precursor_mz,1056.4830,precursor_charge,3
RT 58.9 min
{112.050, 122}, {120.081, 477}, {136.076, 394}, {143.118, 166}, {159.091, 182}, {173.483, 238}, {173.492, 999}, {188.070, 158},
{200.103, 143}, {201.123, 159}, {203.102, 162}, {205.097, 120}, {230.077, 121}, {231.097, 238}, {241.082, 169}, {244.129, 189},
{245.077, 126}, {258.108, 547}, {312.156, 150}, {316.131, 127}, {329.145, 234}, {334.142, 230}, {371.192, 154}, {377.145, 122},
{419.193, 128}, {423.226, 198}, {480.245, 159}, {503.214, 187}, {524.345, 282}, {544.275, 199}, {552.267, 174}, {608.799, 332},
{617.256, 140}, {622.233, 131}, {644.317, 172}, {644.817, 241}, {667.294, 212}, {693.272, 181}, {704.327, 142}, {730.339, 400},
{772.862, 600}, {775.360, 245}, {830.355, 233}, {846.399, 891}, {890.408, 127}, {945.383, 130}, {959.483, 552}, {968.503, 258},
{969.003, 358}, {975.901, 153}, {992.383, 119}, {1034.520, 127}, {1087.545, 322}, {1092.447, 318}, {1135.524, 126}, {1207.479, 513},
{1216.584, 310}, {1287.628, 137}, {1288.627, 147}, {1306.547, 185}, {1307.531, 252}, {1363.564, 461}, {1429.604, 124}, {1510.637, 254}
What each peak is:
| m/z | ion |
|---|---|
| 423.226 | y3 |
| 552.267 | y4 |
| 667.294 | y5 |
| 830.355 | y6 |
| 945.383 | y7 |
| 1092.447 | y8 |
| 1207.479 | y9 |
| 1306.547 | y10 |
| 1363.564 | y11 |
| 1510.637 | y12 |
| 704.327 | b6 |
| 775.360 | b7 |
| 846.399 | b8 |
| 959.483 | b9 |
| 1087.545 | b10 |
| 1216.584 | b11 |
| 1287.628 | b12 |
| 143.118 | a1 |
| 258.108 | int DAA |
| 329.145 | int QEA |
| 371.192 | int LQE |
| 419.193 | int PGYT |
| 120.081 | Imm-F |
| 136.076 | Imm-Y |
| 1288.627 | b12 isotope |
Hits: {"[+57.0215]-LPGYTDAALQEAQEIFGVDFDYDEFEK": "45%", "LPGYTD[+57.0215]AALQEAQEIFGVDFDYDEFEK": "10%", "none of these": "45%"}
The site of the modification is ambiguous.

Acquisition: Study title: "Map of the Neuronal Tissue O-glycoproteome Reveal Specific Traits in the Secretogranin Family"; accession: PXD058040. Material from Homo sapiens was analysed. Recorded for this sample: strain: SH-SY5Y; material: conditioned culture medium (secretome); genotype: wild type; medium: serum-free RPMI. The proteins had been digested by trypsin. Acquired on Orbitrap Fusion with HCD.